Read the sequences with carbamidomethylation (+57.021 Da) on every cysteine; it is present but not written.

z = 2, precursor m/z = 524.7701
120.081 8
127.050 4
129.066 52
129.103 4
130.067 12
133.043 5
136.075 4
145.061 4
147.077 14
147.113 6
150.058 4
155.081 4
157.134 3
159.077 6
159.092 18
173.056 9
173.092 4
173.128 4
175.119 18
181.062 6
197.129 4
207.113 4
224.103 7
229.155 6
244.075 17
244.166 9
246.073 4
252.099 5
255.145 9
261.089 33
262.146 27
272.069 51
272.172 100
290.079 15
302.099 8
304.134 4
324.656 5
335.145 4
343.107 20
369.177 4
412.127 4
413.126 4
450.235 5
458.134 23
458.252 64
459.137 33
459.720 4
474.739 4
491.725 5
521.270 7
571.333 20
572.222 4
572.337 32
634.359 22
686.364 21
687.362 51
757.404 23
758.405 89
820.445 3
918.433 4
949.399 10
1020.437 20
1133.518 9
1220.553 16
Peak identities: y1 +K 147.113 | y4 +ATM 450.235 | y5 +A 521.270 | y6 +L 634.359 | b2 +GD 173.056 | b3 +E 302.099 | y1-H2O 129.103 | a2 145.061
Assignment: GDEILAATMK - 85%
Modifications: none
Formula: C44H77N11O16S
Calculated monoisotopic mass: 1047.5270 Da
Precursor mass error: -1.3 ppm
Intensity explained: 7%
Source protein: RING-type E3 ubiquitin-protein ligase PPIL2 (PPIL2, Q13356)
Protein's organism: Homo sapiens
Order taken from the database: G1-D2, A7-M9

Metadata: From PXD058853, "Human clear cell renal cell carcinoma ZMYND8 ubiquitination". Taxon: Homo sapiens. The study asks how the ubiquitin ligase adaptor SPOP modifies ZMYND8 in clear cell renal cell carcinoma and drives mTOR inhibitor resistance. For this dataset, tagged ZMYND8 was co-expressed with ubiquitin and SPOP in 293T cells and immunopurified (anti-HA or anti-Flag) to map ubiquitination sites. Conditions of this sample: strain: HEK293T; material: cell lysate immunoprecipitate; genotype: overexpression of tagged ZMYND8, ubiquitin and SPOP. Digestion enzyme: trypsin. Instrument used: LTQ Orbitrap Elite. Processing: isotope clusters collapsed and converted to charge 1; other peaks left as measured.